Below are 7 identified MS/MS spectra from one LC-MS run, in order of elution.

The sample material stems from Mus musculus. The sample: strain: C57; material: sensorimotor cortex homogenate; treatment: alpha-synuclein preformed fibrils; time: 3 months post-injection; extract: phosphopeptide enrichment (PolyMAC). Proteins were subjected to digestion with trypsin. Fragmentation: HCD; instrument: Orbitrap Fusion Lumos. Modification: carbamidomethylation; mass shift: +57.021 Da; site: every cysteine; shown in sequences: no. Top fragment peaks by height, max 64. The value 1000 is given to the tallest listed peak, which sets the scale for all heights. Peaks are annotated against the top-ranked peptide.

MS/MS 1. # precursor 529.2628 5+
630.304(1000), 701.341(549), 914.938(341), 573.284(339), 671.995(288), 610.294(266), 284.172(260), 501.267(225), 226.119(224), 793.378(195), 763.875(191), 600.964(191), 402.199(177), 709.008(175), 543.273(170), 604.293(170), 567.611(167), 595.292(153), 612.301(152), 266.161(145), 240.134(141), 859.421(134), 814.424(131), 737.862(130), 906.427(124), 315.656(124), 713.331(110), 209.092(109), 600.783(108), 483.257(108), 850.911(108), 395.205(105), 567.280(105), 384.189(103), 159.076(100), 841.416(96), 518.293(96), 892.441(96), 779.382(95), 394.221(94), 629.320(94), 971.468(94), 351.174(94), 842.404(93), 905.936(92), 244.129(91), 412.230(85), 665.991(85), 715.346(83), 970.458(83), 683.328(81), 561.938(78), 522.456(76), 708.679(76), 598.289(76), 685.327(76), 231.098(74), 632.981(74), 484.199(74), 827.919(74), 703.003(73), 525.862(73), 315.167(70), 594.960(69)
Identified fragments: {"284.172": "y2", "412.230": "y3", "543.273": "y4", "630.304": "y5", "315.656": "y5^2", "701.341": "y6", "351.174": "y6^2", "814.424": "y7", "715.346": "y12^2", "763.875": "y13^2", "827.919": "y14^2", "892.441": "y15^2", "595.292": "y15^3", "671.995": "y17^3", "244.129": "b2", "402.199": "b4", "501.267": "b5", "629.320": "b6", "315.167": "b6^2", "859.421": "b8", "850.911": "b15^2", "567.611": "b15^3", "914.938": "b16^2", "610.294": "b16^3", "266.161": "y2-H2O", "394.221": "y3-H2O", "395.205": "y3-NH3", "683.328": "y6-H2O", "226.119": "b2-H2O", "384.189": "b4-H2O", "483.257": "b5-H2O", "612.301": "b6-NH3", "970.458": "b9-H2O", "905.936": "b16-H2O^2", "906.427": "b16-NH3^2", "525.862": "p-NH3^5", "159.076": "int. GT", "231.098": "int. TE", "484.199": "int. SMQH", "971.468": "b9-H2O 13C"}
Potential peptides:
* DKGTVQTEEKPREDSQLASMQHK: very high
Bond coverage: 15 of 22 | Precursor neutral mass: 2641.278 Da | Stretches of unproven order: D1-K2, G3-T4, T7-E8, R12-S15, H22-K23

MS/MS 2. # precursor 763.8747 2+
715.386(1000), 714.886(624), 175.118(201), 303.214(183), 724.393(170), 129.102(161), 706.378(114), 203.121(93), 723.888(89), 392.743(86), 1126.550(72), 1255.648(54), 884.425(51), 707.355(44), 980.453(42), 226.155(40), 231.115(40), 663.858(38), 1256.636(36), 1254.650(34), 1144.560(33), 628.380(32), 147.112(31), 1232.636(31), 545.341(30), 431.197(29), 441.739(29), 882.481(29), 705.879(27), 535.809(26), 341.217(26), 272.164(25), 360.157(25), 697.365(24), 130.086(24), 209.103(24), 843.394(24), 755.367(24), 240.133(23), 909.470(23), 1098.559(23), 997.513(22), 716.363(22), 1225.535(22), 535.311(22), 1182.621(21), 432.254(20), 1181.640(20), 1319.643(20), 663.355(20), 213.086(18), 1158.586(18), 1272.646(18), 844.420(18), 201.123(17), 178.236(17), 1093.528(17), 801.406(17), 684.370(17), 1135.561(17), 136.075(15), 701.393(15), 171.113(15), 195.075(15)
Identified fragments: {"175.118": "y1", "303.214": "y2", "432.254": "y3", "545.341": "y4", "441.739": "y6^2", "231.115": "b2", "360.157": "b3", "431.197": "b4", "801.406": "b7", "628.380": "y5-H3PO4", "392.743": "y6-H3PO4^2", "980.453": "y7-NH3", "535.311": "y9-H3PO4^2", "884.425": "b8-H3PO4", "997.513": "b9-H3PO4", "1126.550": "b10-H3PO4", "1254.650": "b11-H3PO4", "203.121": "a2", "714.886": "p-H3PO4^2", "755.367": "p-NH3^2", "171.113": "int. AV", "535.809": "y9-H3PO4^2 13C", "715.386": "p-H3PO4^2 13C"}
Potential peptides:
* MVEAVDRT(ph)IEKR: very high
Bond coverage: 9 of 11 | Precursor neutral mass: 1525.735 Da | Stretches of unproven order: M1-V2, V5-D6

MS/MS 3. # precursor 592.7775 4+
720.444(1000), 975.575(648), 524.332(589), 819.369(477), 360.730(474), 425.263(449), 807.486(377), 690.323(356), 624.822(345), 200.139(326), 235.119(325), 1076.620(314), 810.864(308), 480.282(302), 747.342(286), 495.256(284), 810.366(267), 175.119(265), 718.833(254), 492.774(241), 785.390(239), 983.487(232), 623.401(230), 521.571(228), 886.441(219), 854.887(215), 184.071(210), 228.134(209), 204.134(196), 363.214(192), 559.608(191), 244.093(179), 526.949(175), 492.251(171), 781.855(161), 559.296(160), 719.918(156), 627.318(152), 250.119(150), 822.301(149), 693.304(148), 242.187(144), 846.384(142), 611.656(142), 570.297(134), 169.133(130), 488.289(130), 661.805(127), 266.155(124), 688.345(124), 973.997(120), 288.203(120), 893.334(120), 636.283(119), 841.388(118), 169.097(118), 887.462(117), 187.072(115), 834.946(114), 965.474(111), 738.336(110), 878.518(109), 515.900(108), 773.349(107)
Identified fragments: {"175.119": "y1", "425.263": "y3", "627.318": "y5", "785.390": "y7", "886.441": "y8", "983.487": "y9", "492.251": "y9^2", "624.822": "y12^2", "228.134": "b2", "693.304": "b13^2", "965.474": "y9-H2O", "200.139": "a2"}
Potential peptides:
* NLAPHHAS(ph)PDPPAPTSASDLHR: high
Bond coverage: 8 of 21 | Precursor neutral mass: 2367.081 Da | Stretches of unproven order: N1-L2, A3-D10, P11-A13, S16-A17, S18-D19, L20-H21

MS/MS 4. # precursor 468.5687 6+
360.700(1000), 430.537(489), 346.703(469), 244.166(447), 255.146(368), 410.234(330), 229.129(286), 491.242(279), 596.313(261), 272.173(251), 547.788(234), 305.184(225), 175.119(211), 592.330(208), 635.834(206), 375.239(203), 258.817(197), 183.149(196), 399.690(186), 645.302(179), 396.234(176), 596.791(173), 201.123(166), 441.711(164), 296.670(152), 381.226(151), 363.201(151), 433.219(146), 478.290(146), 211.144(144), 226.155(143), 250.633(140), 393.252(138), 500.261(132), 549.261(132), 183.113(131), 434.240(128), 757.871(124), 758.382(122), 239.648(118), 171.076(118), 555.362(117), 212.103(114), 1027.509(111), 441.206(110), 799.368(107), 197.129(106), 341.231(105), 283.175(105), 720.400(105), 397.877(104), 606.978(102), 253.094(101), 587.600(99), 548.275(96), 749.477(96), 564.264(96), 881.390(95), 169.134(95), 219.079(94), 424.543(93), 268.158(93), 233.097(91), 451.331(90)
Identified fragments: {"244.166": "y2", "635.834": "y10^2", "757.871": "y12^2", "549.261": "y13^3", "587.600": "y14^3", "341.231": "b3", "478.290": "b4", "239.648": "b4^2", "268.158": "b5^2", "592.330": "b6", "296.670": "b6^2", "720.400": "b7", "360.700": "b7^2", "410.234": "b8^2", "226.155": "y2-H2O", "375.239": "int. FVK"}
Potential peptides:
* RLAHGGQVNLDMEDHRDEDFVKPK: high
Bond coverage: 11 of 23 | Precursor neutral mass: 2805.369 Da | Stretches of unproven order: R1-A3, N9-L10, E13-D14, H15-K22, P23-K24

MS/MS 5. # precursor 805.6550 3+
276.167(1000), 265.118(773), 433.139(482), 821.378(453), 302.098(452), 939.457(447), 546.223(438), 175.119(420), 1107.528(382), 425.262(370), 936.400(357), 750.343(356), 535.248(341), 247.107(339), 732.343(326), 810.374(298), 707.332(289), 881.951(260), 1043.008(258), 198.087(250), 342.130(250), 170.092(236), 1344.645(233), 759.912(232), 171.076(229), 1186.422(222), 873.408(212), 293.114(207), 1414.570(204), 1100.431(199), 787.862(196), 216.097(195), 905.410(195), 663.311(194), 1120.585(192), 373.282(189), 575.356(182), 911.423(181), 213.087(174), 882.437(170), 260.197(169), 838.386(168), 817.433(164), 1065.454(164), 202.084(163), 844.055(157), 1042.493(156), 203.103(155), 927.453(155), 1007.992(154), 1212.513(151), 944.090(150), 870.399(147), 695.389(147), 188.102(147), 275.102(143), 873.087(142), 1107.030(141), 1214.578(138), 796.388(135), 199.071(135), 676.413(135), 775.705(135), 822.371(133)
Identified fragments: {"175.119": "y1", "276.167": "y2", "535.248": "y5", "663.311": "y6", "750.343": "y7", "821.378": "y8", "936.400": "y9", "1065.454": "y10", "1212.513": "y11", "1414.570": "y13", "1100.431": "y19^2", "216.097": "b2", "198.087": "b2-H2O", "199.071": "b2-NH3", "1186.422": "b10-NH3", "188.102": "a2", "342.130": "int. PDE"}
Potential peptides:
* QSPDEFCHSDFEDASQGSDTR: very high
Bond coverage: 11 of 20 | Precursor neutral mass: 2413.943 Da | Stretches of unproven order: Q1-S2, P3-H8, S9-D10, G17-D19

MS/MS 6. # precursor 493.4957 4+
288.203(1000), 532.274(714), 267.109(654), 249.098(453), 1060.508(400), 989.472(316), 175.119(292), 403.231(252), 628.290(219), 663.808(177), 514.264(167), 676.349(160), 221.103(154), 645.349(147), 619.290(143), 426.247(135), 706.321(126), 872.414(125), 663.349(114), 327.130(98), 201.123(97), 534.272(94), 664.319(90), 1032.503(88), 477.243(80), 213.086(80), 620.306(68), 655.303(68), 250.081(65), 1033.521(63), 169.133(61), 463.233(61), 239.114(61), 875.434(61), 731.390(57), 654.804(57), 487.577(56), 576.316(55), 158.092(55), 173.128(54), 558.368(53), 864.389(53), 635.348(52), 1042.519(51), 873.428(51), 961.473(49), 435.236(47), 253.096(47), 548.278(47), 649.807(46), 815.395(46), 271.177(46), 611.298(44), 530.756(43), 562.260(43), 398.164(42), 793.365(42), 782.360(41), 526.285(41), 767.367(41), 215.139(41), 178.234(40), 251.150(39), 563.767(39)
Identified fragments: {"175.119": "y1", "288.203": "y2", "403.231": "y3", "532.274": "y4", "1042.519": "y9", "267.109": "b2", "463.233": "b4", "576.316": "b5", "628.290": "b11^2", "663.808": "b12^2", "158.092": "y1-NH3", "271.177": "y2-NH3", "514.264": "y4-H2O", "249.098": "b2-H2O", "562.260": "b10-H2O^2", "619.290": "b11-H2O^2", "654.804": "b12-H2O^2", "239.114": "a2", "435.236": "a4", "213.086": "int. PD", "327.130": "int. PDN", "526.285": "int. PVIES", "663.349": "int. PVIESH", "655.303": "b12-H2O^2 13C"}
Potential peptides:
* EHPVIESHPDNALEDLR: very high
Bond coverage: 10 of 16 | Precursor neutral mass: 1969.954 Da | Stretches of unproven order: E1-H2, P3-V4, E6-H8, P9-N11

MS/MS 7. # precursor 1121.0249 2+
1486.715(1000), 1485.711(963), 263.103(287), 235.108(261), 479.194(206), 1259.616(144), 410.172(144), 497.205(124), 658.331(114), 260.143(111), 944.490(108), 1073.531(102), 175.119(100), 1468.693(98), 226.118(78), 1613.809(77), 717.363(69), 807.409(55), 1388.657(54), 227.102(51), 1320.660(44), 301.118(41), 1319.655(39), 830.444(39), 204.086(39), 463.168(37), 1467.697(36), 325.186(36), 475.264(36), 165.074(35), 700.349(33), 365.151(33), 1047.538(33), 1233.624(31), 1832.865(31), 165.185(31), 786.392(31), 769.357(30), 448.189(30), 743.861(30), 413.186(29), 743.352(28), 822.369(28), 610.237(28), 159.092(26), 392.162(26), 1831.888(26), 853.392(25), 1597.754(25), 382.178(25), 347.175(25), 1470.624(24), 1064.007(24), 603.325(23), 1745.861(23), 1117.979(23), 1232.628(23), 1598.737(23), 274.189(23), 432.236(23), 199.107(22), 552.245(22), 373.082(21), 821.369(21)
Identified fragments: {"175.119": "y1", "274.189": "y2", "475.264": "y4", "603.325": "y5", "717.363": "y6", "830.444": "y7", "944.490": "y8", "1073.531": "y9", "1259.616": "y10", "1388.657": "y11", "1485.711": "y12", "743.352": "y12^2", "1613.809": "y13", "807.409": "y13^2", "1831.888": "y15", "263.103": "b2", "410.172": "b3", "497.205": "b4", "853.392": "b7", "700.349": "y6-NH3", "1467.697": "y12-H2O", "1468.693": "y12-NH3", "392.162": "b3-H2O", "479.194": "b4-H2O", "610.237": "b5-H2O", "235.108": "a2", "382.178": "a3", "199.107": "int. PE-CO", "227.102": "int. PE", "260.143": "int. MK", "347.175": "int. SMK", "413.186": "int. PEW", "769.357": "int. PEWENL", "159.092": "imm W", "1486.715": "y12 13C"}
Potential peptides:
* DFFSMKPEWENLNQSNVR: very high
Bond coverage: 15 of 17 | Precursor neutral mass: 2240.035 Da | Stretches of unproven order: D1-F2, S15-N16